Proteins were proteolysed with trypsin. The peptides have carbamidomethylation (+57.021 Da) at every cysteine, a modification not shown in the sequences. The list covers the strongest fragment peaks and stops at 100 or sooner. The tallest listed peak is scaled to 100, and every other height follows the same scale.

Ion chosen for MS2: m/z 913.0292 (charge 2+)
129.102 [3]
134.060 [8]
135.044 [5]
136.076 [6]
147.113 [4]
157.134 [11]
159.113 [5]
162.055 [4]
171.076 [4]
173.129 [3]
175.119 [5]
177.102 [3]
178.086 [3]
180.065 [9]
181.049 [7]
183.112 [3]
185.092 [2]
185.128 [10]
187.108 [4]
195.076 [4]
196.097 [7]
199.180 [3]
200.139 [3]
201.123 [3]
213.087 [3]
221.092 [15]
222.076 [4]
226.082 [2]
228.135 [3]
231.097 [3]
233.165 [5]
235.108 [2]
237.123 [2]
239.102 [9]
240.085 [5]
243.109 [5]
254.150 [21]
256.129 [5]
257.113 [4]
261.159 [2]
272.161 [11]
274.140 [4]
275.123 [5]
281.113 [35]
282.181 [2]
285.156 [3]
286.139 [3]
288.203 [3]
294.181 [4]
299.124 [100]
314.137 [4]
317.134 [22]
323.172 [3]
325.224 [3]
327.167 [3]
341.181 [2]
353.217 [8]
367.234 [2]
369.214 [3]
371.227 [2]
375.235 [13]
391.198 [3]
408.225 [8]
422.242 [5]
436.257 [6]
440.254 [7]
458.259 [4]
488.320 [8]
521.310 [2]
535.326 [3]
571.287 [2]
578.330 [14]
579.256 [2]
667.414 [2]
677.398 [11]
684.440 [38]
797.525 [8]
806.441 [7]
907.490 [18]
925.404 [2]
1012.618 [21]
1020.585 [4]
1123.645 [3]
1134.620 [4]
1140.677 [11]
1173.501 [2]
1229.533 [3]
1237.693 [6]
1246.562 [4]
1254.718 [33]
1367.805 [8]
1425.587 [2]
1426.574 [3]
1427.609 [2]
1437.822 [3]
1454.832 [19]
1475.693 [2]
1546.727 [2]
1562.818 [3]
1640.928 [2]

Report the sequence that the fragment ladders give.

The precursor is at m/z 913.0292, its charge is 2+, and its neutral mass is 1824.044 Da.

From a start of water plus a proton (19.018), the y ions read from the C-terminal end:
y1 175.119: +156.101 = R
y2 288.203: +113.084 = L/I
y3 375.235: +87.032 = S
y4 488.320: +113.085 = L/I
y6 684.440: +196.120 = perhaps P + V (order unknown)
y7 797.525: +113.085 = L/I
y9 1012.618: +215.093 = perhaps N + T, or Q + S (order unknown)
y10 1140.677: +128.059 = Q
y11 1254.718: +114.041 = N
y12 1367.805: +113.087 = L/I
y13 1454.832: +87.027 = S
y? 1640.928: +186.096 = perhaps W, or S + V (order unknown)
Final y -> MH+: 184.12 = perhaps A + L/I (order unknown)

b-ion series, N-terminus onward, starting at 1.007 (a proton):
b2 185.128: +184.121 = perhaps A + L/I (order unknown)
b3 272.161: +87.033 = S
b4 371.227: +99.066 = V
b5 458.259: +87.032 = S

Sequence with mass gaps: {184.121}SVSLNQ{215.093}L{196.120}LSLR. L stands for leucine or isoleucine, which have the same mass.

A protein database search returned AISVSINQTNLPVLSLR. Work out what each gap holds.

- AI: calculated 184.121, observed 184.121
- TN: calculated 215.091, observed 215.093
- PV: calculated 196.121, observed 196.120
Whole peptide: calculated 1824.047 Da, measured 1824.044.

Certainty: 99%
Annotation: 175.119 is y1, 288.203 is y2, 375.235 is y3, 488.320 is y4, 684.440 is y6, 797.525 is y7, 1012.618 is y9, 1140.677 is y10, 1254.718 is y11, 1367.805 is y12, 1454.832 is y13, 1640.928 is y15, 185.128 is b2, 272.161 is b3, 371.227 is b4, 458.259 is b5, 667.414 is y6-NH3, 1123.645 is y10-NH3, 1237.693 is y11-NH3, 254.150 is b3-H2O, 353.217 is b4-H2O, 440.254 is b5-H2O, 157.134 is a2, 256.129 is internal SVS-H2O, 274.140 is internal SVS